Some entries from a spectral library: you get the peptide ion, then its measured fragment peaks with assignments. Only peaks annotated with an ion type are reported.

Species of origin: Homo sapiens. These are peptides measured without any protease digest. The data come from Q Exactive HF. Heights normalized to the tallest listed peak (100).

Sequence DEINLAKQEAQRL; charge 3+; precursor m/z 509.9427
217.081 100 a2
245.078 94 b2
358.160 17 b3
416.263 44 y3
436.757 27 y7^2+
472.267 33 y8^2+
487.306 41 y4
528.812 28 y9^2+
577.323 21 y10-17^2+
585.839 66 y10^2+
616.345 47 y5
642.370 57 y11^2+
727.372 17 y6-17
744.405 82 y6
872.499 50 y7
943.532 35 y8
Conf.: almost certain, 99%

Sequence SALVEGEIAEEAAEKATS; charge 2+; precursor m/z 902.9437
131.083 10 a2
159.076 22 b2
207.097 13 y2
272.161 100 b3
371.225 27 b4
406.233 23 y4
482.264 10 b5-18
500.266 17 b5
535.281 14 y5
606.312 17 y6
668.325 8 b7-18
677.339 6 y7
686.345 15 b7
935.449 11 y9
1119.574 14 y11
1305.593 24 y13
1417.648 7 y14-17
Conf.: almost certain, 99%